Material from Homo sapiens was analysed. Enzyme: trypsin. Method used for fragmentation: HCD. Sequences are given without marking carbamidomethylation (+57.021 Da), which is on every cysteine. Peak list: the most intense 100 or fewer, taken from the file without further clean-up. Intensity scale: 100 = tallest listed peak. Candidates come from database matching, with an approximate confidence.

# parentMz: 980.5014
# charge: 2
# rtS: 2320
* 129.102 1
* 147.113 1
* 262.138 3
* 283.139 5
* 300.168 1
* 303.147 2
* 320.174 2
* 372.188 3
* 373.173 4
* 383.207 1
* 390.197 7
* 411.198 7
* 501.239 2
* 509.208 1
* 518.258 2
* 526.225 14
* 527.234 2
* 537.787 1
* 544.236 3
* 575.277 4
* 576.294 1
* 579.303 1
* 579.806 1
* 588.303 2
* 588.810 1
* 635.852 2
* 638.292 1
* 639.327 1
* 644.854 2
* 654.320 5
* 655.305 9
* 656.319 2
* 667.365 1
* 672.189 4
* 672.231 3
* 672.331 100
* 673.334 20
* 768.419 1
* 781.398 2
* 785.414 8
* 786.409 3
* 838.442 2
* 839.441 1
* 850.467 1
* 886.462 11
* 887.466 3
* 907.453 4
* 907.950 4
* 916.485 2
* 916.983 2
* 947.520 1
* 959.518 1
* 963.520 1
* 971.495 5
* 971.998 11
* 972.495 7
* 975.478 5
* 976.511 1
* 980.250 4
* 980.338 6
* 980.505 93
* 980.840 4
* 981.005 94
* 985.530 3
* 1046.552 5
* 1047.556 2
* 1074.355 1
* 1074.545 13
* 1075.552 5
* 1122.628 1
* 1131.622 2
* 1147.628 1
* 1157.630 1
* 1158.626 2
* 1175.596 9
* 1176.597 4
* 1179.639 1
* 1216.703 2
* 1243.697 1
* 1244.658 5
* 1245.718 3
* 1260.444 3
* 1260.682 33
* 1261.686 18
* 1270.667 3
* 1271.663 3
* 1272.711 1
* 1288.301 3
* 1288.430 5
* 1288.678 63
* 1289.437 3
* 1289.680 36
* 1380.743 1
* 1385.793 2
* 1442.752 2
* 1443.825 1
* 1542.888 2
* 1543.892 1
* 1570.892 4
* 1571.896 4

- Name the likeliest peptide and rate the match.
  1) YRFLSNGHVTIPGQQDK: secure, 99%

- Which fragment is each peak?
  y1 (147.113), y2 (262.138), y3 (390.197), y4 (518.258), y5 (575.277), y6 (672.331), y7 (785.414), y8 (886.462), y9 (985.530), b2 (320.174), b6 (781.398), b8 (975.478), b9 (1074.545), b10 (1175.596), b10^2 (588.303), b11 (1288.678), b13 (1442.752), b16^2 (907.453), y1-H2O (129.102), y3-H2O (372.188), y3-NH3 (373.173), y6-H2O (654.320), y6-NH3 (655.305), b2-NH3 (303.147), b11-H2O (1270.667), b11-NH3 (1271.663), a9 (1046.552), a11 (1260.682), p-H2O^2 (971.495), p-NH3^2 (971.998), p^2 (980.505), internal PGQ (283.139), internal PGQQ (411.198), internal PGQQD (526.225), y6 iso1 (673.334), y8 iso1 (887.466), b16^2 iso1 (907.950), p-NH3^2 iso1 (972.495), p^2 iso1 (981.005), a9 iso1 (1047.556), b9 iso1 (1075.552), b10 iso1 (1176.597), a11 iso1 (1261.686), b11 iso1 (1289.680)

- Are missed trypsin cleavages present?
  Uncut after R2; total 1.